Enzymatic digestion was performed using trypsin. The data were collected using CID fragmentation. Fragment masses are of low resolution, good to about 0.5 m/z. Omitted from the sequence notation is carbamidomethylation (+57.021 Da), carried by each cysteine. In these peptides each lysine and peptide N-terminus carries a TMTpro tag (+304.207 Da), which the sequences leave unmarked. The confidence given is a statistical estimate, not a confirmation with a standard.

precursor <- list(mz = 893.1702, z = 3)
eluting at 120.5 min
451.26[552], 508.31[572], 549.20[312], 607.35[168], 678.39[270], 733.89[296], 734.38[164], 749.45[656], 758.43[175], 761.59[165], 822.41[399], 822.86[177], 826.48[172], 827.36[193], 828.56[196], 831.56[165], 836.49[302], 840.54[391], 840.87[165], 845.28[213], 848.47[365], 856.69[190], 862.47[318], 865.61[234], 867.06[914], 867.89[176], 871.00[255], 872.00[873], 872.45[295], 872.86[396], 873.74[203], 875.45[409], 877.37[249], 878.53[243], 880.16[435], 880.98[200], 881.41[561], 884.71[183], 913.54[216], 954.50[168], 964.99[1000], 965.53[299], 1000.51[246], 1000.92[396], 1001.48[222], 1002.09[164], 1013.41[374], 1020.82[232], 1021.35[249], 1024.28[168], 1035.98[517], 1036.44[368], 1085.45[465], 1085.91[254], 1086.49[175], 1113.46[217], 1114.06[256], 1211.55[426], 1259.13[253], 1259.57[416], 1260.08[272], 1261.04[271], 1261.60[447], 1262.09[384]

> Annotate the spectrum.
y1	451.26
y2	508.31
y3	607.35
y4	678.39
y5	749.45
y6	848.47
y8^2	733.89
y11^2	862.47
b2	549.20
b5	954.50
b8	1211.55
b9^2	822.41
b11^2	964.99
b12^2	1000.92
b13^2	1035.98
b14^2	1085.45

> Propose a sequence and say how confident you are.
EDLYEAADKWVAAVGK (very strong)

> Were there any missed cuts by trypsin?
Number missed: 1, directly after K9.

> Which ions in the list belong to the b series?
b2, b5, b8, b9, b11, b12, b13 and b14.

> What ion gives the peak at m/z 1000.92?
m/z 1000.92 is labelled b12^2, which refers to the first 12 residues (EDLYEAADKWVA), charge 2+.

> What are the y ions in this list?
y1, y2, y3, y4, y5, y6, y8 and y11.